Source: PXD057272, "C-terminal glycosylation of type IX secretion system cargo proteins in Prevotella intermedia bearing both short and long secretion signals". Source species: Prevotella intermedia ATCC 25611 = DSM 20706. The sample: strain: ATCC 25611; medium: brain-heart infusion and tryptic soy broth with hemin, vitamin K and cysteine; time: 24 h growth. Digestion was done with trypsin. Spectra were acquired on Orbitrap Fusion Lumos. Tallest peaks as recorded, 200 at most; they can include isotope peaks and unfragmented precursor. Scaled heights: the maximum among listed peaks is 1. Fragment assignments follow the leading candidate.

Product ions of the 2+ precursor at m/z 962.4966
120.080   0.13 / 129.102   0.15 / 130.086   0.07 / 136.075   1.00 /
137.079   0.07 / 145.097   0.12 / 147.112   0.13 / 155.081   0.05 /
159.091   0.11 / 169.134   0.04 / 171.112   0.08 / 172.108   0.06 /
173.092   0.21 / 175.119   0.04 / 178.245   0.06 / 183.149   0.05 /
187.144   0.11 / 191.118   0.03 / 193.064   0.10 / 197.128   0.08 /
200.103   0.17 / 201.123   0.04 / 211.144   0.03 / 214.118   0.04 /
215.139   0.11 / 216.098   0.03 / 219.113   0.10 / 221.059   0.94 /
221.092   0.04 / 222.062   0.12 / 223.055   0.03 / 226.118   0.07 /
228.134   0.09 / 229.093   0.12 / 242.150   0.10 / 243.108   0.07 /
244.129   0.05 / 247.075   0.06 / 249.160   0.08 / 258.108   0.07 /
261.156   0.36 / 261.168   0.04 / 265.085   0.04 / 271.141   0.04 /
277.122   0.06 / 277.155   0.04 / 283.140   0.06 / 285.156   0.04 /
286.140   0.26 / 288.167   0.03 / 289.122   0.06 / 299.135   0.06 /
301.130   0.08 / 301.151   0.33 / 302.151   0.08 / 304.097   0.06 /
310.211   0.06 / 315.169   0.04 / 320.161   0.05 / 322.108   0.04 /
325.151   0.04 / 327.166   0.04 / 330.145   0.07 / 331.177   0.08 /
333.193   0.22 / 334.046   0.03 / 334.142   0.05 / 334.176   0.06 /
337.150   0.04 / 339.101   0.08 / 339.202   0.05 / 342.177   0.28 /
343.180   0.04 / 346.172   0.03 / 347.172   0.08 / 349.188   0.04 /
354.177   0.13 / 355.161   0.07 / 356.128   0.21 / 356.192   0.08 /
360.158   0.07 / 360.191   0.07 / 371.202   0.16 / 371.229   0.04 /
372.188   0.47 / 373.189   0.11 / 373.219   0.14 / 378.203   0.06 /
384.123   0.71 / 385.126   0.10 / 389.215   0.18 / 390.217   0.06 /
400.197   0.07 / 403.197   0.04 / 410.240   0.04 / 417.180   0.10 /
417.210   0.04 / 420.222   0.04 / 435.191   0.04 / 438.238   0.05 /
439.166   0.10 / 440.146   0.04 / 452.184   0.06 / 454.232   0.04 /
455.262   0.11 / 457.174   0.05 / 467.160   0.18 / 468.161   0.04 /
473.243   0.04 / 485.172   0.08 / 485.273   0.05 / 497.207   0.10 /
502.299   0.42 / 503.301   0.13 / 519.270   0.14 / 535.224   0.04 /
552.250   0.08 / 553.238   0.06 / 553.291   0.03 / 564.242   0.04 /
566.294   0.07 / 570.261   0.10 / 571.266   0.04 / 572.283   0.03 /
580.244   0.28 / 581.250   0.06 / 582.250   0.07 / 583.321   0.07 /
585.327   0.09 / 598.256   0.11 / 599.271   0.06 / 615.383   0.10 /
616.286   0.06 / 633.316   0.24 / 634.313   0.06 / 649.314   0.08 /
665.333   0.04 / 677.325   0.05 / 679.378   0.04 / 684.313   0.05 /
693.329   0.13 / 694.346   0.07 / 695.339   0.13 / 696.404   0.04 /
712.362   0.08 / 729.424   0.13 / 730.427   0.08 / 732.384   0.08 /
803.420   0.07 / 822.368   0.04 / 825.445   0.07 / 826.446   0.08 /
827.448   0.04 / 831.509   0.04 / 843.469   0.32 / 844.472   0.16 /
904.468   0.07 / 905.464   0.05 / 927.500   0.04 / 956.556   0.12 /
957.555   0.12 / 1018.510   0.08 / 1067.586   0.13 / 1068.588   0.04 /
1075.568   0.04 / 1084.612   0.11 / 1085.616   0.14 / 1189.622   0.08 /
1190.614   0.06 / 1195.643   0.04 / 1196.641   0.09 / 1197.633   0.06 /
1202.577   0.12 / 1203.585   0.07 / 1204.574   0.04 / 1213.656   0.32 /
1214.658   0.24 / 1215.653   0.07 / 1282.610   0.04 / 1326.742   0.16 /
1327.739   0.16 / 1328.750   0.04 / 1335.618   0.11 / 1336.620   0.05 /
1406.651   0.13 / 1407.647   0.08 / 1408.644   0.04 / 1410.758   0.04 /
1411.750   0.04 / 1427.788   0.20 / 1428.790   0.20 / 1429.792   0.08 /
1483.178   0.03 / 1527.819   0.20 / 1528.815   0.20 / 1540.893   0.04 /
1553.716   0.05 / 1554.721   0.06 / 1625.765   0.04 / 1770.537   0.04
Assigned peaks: 136.08: immonium Y, 221.06: b2, 384.12: b3, 372.19: y3-NH3, 502.30: y4, 261.16: y2, 1213.66: y10, 843.47: y7, 342.18: INN internal, 580.24: b5-H2O, 1214.66: y10 M+1, 356.13: a3, 1427.79: y12, 1428.79: y12 M+1, 389.22: y3, 1327.74: y11 M+1, 371.20: y3-H2O, 1326.74: y11, 844.47: y7 M+1, 129.10: y1-H2O, 1085.62: y9 M+1, 147.11: y1, 503.30: y4 M+1, 729.42: y6, 1067.59: y9-NH3, 693.33: b6-H2O, 956.56: y8, 229.09: NN internal, 222.06: b2 M+1, 957.56: y8 M+1, 455.26: INNI internal, 187.14: LT-CO internal, 215.14: LT internal, 373.19: y3-NH3 M+1, 598.26: b5, 1084.61: y9, 615.38: y5, 570.26: a5, 497.21: b4, 193.06: a2, 385.13: b3 M+1, 242.15: QI internal, 228.13: IN internal, 249.16: YL-CO internal, 197.13: LT-H2O internal, 730.43: y6 M+1, 826.45: y7-NH3, 1429.79: y12 M+2, 356.19: QIN internal, 137.08: immonium Y M+1, 360.19: YLT-H2O internal, 130.09: y1-NH3, 243.11: QN internal, 1215.65: y10 M+2, 258.11: EQ internal, 334.18: GYL internal, 581.25: b5-H2O M+1, 390.22: y3 M+1, 378.20: YLT internal, 244.13: y2-NH3, 485.27: y4-NH3, 1328.75: y11 M+2, 343.18: INN internal M+1, 822.37: b7-H2O, 571.27: a5 M+1, 1410.76: y12-NH3, 1195.64: y10-H2O, 1411.75: y12-NH3 M+1, 221.09: GY internal, 1068.59: y9-NH3 M+1, 277.16: YL internal, 827.45: y7-NH3 M+1
Possible sequences:
1) M(+31.99)GYLTIEQINNILQNK, 0.85
Mods: dioxidation on M1 | Chemical formula: C83H138N22O28S | Error: +0.8 ppm | Backbone bonds with an ion: 14 of 15 | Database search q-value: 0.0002 | Observed mass: 1922.979 Da | Order not fixed by the main ion series: M1-G2